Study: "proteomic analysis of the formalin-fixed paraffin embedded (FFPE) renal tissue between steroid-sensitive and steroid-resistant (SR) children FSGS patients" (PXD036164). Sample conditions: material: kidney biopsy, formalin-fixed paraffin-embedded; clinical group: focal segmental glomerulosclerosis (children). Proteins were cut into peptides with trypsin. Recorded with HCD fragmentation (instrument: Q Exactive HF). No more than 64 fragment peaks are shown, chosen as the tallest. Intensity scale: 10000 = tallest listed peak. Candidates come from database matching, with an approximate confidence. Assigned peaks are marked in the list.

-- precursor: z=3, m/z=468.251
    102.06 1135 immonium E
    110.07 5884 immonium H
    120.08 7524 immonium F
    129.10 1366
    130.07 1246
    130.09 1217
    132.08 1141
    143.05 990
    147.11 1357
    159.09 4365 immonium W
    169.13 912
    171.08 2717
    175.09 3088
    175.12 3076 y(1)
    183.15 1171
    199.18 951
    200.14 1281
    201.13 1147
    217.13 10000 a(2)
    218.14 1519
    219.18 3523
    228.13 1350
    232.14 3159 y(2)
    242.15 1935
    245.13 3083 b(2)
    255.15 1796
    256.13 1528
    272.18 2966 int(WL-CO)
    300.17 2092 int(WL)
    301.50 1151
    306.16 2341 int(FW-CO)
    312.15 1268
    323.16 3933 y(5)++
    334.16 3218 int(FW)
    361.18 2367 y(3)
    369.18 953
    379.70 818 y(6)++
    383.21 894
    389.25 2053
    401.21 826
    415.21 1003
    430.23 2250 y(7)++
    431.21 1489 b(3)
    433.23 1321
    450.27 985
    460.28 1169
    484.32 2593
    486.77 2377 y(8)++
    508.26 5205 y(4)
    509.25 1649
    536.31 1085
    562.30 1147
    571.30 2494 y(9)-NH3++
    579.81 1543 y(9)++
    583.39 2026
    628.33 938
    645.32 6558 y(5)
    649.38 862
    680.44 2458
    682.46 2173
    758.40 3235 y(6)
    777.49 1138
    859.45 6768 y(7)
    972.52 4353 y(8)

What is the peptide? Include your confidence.
  PFWLTLHFEGR (prob. 99%)

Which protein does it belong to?
Protein-glutamine gamma-glutamyltransferase 2 (TGM2, P21980), residues 38 to 48.

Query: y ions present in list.
y1, y2, y3, y4, y5, y6, y7, y8 and y9.